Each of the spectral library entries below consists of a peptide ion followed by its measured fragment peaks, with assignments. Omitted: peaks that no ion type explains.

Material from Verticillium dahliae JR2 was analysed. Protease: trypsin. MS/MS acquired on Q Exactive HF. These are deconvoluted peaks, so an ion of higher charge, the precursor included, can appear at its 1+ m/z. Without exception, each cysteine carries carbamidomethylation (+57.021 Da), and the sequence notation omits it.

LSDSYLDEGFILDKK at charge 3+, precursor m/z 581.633
BEGIN PEAKS
120.0810;24 [F immonium]
129.1022;29 [y1-18]
130.0863;6 [y1-17]
136.0758;100 [Y immonium]
147.1125;13 [y1]
173.1284;39 [a2]
175.0712;4 [int. SD-28]
183.1126;4 [b2-18]
201.1240;22 [b2]
203.0661;17 [int. SD]
223.1084;24 [int. SY-28]
229.1184;4 [int. LD]
244.1279;6 [int. DK]
251.1024;15 [int. SY]
272.0868;13 [int. SDS-18]
275.2075;35 [y2]
290.0987;22 [int. SDS]
302.0983;4 [int. DEG]
348.1190;21 [int. DSY-18]
357.2150;3 [int. LDK]
366.1294;6 [int. DSY]
390.2360;25 [y3]
392.1819;6 [int. YLD]
453.1609;4 [int. SDSY]
479.2102;4 [int. DSYL]
503.3193;37 [y4]
548.2344;3 [b5-18]
566.2441;3 [b5]
616.4009;22 [y5]
763.4751;11 [y6]
815.4049;4 [y14^2]
820.4908;36 [y7]
931.5198;6 [y8-18]
949.5298;29 [y8]
1047.5276;3 [y9-17]
1064.5616;81 [y9]
1177.6450;28 [y10]
END PEAKS
Posterior probability: 0.99

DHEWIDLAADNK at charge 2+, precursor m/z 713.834
BEGIN PEAKS
110.0716;9 [H immonium]
129.1027;23 [y1-18]
130.0867;5 [y1-17]
143.0811;1 [int. AA]
147.1129;9 [y1]
157.1351;1 [int. LA-28]
159.0914;1 [W immonium]
185.1305;1 [int. LA]
187.0711;2 [int. AD]
201.1238;1 [int. ID-28]
225.0986;19 [a2]
229.1190;5 [int. ID]
235.0820;7 [b2-18]
243.1434;1 [y2-18]
244.1294;10 [y2-17]
253.0934;100 [b2]
261.1561;31 [y2]
267.1099;6 [int. HE]
300.1563;6 [int. DLA]
316.1295;2 [int. EW]
342.2029;6 [int. IDL]
354.1440;1 [a3]
359.1578;4 [y3-17]
364.1257;14 [b3-18]
371.1934;4 [int. DLAA]
376.1844;11 [y3]
382.1363;70 [b3]
413.2382;1 [int. IDLA]
415.1968;4 [int. WID]
429.2100;2 [y4-18]
447.2200;16 [y4]
501.2289;1 [y5-17]
518.2578;13 [y5]
540.2217;6 [a4]
544.2434;1 [int. EWID]
550.2053;2 [b4-18]
568.2167;26 [b4]
631.3406;14 [y6]
653.3057;2 [a5]
681.3004;10 [b5]
728.3586;2 [y7-18]
746.3698;18 [y7]
778.3139;2 [b6-18]
796.3244;18 [b6]
859.4554;20 [y8]
881.4116;1 [a7]
909.4078;8 [b7]
980.4533;15 [b8]
1045.5341;29 [y9]
1051.4757;2 [b9]
1156.5546;2 [y10-18]
1166.5074;3 [b10]
1174.5726;26 [y10]
1311.6429;3 [y11]
END PEAKS
Posterior probability: 0.99

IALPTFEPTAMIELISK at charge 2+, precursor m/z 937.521
BEGIN PEAKS
129.1025;4 [y1-18]
147.1130;1 [y1]
157.1345;8 [a2]
171.1133;9 [int. PT-28]
181.0972;11 [int. PT-18]
183.1496;4 [int. LP-28]
185.1289;28 [b2]
199.1081;14 [int. PT]
211.1449;4 [int. LP]
216.1349;2 [y2-18]
221.1288;3 [int. TF-28]
231.1140;1 [int. TF-18]
234.1450;10 [y2]
243.1342;2 [int. IE]
249.1237;5 [int. TF]
277.1178;5 [int. FE]
282.1805;1 [int. ALP]
294.1831;2 [int. LPT-18]
298.2128;4 [b3]
312.1910;2 [int. LPT]
328.1661;14 [int. PTF-18]
346.1762;9 [int. PTF]
347.2258;3 [y3]
374.1738;1 [int. FEP]
378.1643;2 [int. TFE]
383.2276;1 [int. ALPT]
401.1852;5 [int. PTAM]
459.2603;1 [int. LPTF]
460.3134;6 [y4]
475.2190;31 [int. PTFE]
487.2576;1 [int. MIEL]
514.2683;5 [int. PTAMI]
572.2729;1 [int. PTFEP]
643.3092;13 [int. PTAMIE]
702.4346;5 [y6]
833.4791;5 [y7]
869.4785;9 [b8]
904.5147;4 [y8]
1005.5627;5 [y9]
1102.6189;100 [y10]
1231.6516;21 [y11]
1378.7288;21 [y12]
1479.7844;8 [y13]
1558.8062;1 [y14-18]
1576.8269;62 [y14]
1689.9106;3 [y15]
END PEAKS
Posterior probability: 0.99

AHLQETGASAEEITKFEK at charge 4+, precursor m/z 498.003
BEGIN PEAKS
141.0664;8 [int. TG-18]
147.1128;25 [y1]
159.0774;36 [int. TG]
173.0924;11 [int. AE-28]
181.1092;7 [a2]
197.1288;6 [int. IT-18]
198.0883;9 [int. GAS-18]
201.0885;8 [int. AE]
209.1039;100 [b2]
215.1397;7 [int. IT]
216.0983;12 [int. GAS]
230.1492;13 [int. TK]
241.0819;24 [int. EE-18]
251.1505;12 [int. HL]
259.0922;12 [int. EE]
276.1548;8 [y2]
288.1190;10 [int. ETG]
304.1750;6 [b3-18]
322.1880;65 [b3]
360.1768;8 [b7-18^2]
417.1628;11 [int. SAEE]
423.2242;42 [y3]
450.2482;66 [b4]
547.7897;9 [y9^2]
551.3118;26 [y4]
562.2660;6 [b5-17]
579.2894;58 [b5]
652.3686;76 [y5]
662.3206;6 [b6-18]
680.3361;8 [b6]
719.3507;10 [b7-18]
737.3539;22 [b7]
765.4525;52 [y6]
894.4974;43 [y7]
1005.5225;15 [y8-18]
1023.5482;38 [y8]
1094.5703;12 [y9]
1181.5996;67 [y10]
1252.6451;14 [y11]
END PEAKS
Posterior probability: 0.99

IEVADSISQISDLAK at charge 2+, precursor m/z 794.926
BEGIN PEAKS
129.1025;10 [y1-18]
130.0864;4 [y1-17]
143.1181;19 [int. VA-28]
147.1129;11 [y1]
171.1132;22 [int. VA]
200.1391;8 [y2-18]
201.1236;14 [y2-17]
215.1391;47 [a2]
216.0977;8 [int. SQ]
218.1508;7 [y2]
229.1174;5 [int. EV]
243.1343;100 [b2]
286.1410;13 [int. VAD]
316.1530;3 [int. DSI]
329.1825;4 [int. ISQ]
331.2346;8 [y3]
342.2025;17 [b3]
387.1867;8 [int. ADSI]
446.2602;8 [y4]
533.2947;28 [y5]
597.2875;4 [b6-18]
646.3754;12 [y6]
757.4077;3 [y7-17]
774.4305;9 [y7]
861.4691;70 [y8]
974.5533;14 [y9]
1061.5905;24 [y10]
1176.6140;41 [y11]
1247.6455;53 [y12]
1346.7063;21 [y13]
1475.7719;3 [y14]
END PEAKS
Posterior probability: 0.99

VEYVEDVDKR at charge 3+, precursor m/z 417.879
BEGIN PEAKS
102.0555;14 [E immonium]
136.0757;77 [Y immonium]
175.1190;25 [y1]
201.1232;58 [a2]
229.1182;31 [b2]
235.1443;64 [int. YV-28]
263.1375;13 [int. YV]
265.1188;48 [int. EY-28]
286.1866;2 [y2-17]
293.1122;11 [int. EY]
303.2136;95 [y2]
344.1446;2 [int. VED]
372.1874;8 [y6-18^2]
374.1673;2 [b3-18]
381.1923;3 [y6^2]
430.7286;6 [y7^2]
512.2579;6 [y8^2]
517.3091;22 [y4]
567.7722;2 [y9-18^2]
632.3353;36 [y5]
743.3660;19 [y6-18]
761.3782;100 [y6]
860.4451;32 [y7]
END PEAKS
Posterior probability: 0.99